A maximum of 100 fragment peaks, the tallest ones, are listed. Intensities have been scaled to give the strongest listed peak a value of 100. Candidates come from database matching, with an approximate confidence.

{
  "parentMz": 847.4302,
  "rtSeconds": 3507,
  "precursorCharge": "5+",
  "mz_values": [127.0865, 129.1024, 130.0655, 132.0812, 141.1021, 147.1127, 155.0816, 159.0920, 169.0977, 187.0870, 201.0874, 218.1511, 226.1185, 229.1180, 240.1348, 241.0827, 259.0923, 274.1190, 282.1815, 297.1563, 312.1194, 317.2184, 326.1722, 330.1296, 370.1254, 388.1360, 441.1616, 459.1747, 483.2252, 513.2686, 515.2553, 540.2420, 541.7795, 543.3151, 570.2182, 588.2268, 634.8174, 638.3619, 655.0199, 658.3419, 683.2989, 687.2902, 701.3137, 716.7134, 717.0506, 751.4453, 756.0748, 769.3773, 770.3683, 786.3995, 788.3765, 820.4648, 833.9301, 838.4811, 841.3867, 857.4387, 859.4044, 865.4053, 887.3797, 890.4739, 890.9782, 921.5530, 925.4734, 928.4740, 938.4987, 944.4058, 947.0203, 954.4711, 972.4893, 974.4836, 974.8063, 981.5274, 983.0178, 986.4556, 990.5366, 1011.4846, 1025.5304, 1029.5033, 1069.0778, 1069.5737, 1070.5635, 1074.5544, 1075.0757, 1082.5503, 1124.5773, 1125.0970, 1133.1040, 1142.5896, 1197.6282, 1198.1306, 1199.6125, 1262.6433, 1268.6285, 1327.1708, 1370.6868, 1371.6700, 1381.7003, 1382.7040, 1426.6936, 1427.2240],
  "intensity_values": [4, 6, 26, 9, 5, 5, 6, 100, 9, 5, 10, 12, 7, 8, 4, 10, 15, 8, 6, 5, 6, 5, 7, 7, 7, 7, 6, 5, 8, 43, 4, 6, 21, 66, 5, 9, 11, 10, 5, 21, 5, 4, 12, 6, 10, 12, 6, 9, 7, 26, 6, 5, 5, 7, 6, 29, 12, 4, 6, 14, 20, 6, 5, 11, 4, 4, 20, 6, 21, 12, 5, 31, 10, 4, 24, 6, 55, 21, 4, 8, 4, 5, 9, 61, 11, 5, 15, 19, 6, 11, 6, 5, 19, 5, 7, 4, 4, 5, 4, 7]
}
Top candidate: ETYGHLSALGIGGNKPALISWVEEEAELWGPAAQDPEVAK
Chance of being right: 99%
Close rivals: -
Mods: none | Monoisotopic mass: 4232.1066 Da | Error: +1.9 ppm | Cleavages seen: 24 of 39 | Protein's organism: Homo sapiens | Observed mass: 4232.115 Da
Assigned peaks:
  159.0920 imm(W)
  543.3151 y5
  1082.5503 y11
  1025.5304 y10
  513.2686 y10++
  981.5274 b20-H2O++
  857.4387 y8
  786.3995 y7
  990.5366 b20++
  658.3419 y6
  972.4893 b9
  541.7795 y11++
  1029.5033 b10
  890.9782 b18++ iso1
  947.0203 b19++
  1142.5896 b11
  1268.6285 y12
  259.0923 int(EE)
  1133.1040 b22++
  890.4739 b18++
  859.4044 b8
  218.1511 y2
  928.4740 y9
  634.8174 y12++
  1124.5773 b11-H2O
  1198.1306 b23++ iso1
  201.0874 int(EA)
  241.0827 int(EE-H2O)
  769.3773 y7-NH3
  169.0977 int(PA)
  1075.0757 b21-NH3++
  229.1180 int(VE)
  274.1190 int(SW)
  330.1296 int(EEA)
  370.1254 int(EEE-H2O)
  388.1360 int(EEE)
  226.1185 int(GPA)
  326.1722 int(PEV)
  1370.6868 b14
  1197.6282 b23++
  312.1194 int(EEA-H2O)
  841.3867 b8-H2O
  1011.4846 b10-H2O
  282.1815 int(PAL)
  1199.6125 b12
  155.0816 int(GP)
  129.1024 y1-H2O
  954.4711 b9-H2O
  147.1127 y1
  317.2184 y3
  459.1747 int(EEEA)
  141.1021 int(PA-CO)
  833.9301 b17++
  1074.5544 b21-H2O++
  1382.7040 y13 iso1
  297.1563 int(GPAA)
  938.4987 b19-NH3++
  1381.7003 y13
  240.1348 int(PAA)
  127.0865 int(GP-CO)
  515.2553 b10++
  1426.6936 b27++

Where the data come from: organism=Homo sapiens. Protein cleavage by trypsin. Fragmentation method: HCD.